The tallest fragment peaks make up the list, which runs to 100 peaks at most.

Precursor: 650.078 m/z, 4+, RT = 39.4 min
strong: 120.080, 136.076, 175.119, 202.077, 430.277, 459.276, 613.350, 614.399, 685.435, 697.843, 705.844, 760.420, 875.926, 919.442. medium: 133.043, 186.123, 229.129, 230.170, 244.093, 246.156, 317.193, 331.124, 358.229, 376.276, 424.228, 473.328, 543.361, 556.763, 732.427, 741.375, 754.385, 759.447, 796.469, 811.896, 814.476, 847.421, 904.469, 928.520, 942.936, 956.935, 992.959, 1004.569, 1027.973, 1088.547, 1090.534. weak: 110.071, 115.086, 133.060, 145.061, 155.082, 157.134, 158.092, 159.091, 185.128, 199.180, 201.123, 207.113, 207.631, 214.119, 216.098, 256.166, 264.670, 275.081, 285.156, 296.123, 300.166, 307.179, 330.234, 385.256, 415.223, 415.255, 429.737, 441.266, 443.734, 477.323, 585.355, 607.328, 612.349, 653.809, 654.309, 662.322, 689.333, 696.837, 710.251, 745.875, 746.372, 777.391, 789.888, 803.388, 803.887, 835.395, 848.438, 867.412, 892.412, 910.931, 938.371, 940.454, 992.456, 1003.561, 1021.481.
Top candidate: no reliable match
Measured neutral mass: 2596.283 Da

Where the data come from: Source species: Chryseobacterium sp. P567. The proteins underwent trypsin digestion. Instrument: Orbitrap Exploris 480 (fragmentation by HCD).